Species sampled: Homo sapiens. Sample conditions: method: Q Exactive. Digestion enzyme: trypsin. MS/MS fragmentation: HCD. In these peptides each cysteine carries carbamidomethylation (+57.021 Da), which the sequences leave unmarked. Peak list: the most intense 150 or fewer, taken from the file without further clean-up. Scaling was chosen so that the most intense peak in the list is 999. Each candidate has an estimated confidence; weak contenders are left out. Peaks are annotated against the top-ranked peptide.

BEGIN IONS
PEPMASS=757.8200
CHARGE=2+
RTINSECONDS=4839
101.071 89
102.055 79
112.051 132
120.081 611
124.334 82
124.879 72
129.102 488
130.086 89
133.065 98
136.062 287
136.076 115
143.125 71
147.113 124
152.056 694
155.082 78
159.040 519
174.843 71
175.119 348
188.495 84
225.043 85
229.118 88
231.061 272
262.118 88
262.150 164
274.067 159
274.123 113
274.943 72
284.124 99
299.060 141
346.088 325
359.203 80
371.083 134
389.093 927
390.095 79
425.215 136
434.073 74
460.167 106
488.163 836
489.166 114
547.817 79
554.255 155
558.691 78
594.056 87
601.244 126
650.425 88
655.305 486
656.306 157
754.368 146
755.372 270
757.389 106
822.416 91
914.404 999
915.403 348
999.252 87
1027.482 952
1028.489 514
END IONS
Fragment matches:
  914.404 y7
  1027.482 y8
  389.093 b3
  488.163 b4
  159.040 b1
  1028.489 y8 13C
  655.305 y5
  175.119 y1
  915.403 y7 13C
  231.061 int(DD)
  262.150 y2
  274.067 b2
  656.306 y5 13C
  554.255 y4
  754.368 y6
  425.215 y3
  371.083 b3-18
  601.244 b5
  136.076 imm Y
  489.166 b4 13C
  274.123 int(LC)
  460.167 a4
  390.095 b3 13C
  102.055 imm E
Candidate: [Carbamyl]-DDDVLCVTEYSR
Probability correct: 99%
PTMs: carbamylation on the N-terminus; Theoretical neutral mass: 1513.6355 Da; Mass error: -6.6 ppm; Intensity explained: 61%; Backbone bonds with an ion: 11 of 11; Protein match: Laminin subunit alpha-3 (LAMA3, Q16787); Position in protein: 209-220; Taxon: Homo sapiens; Residues whose order the peaks leave open: none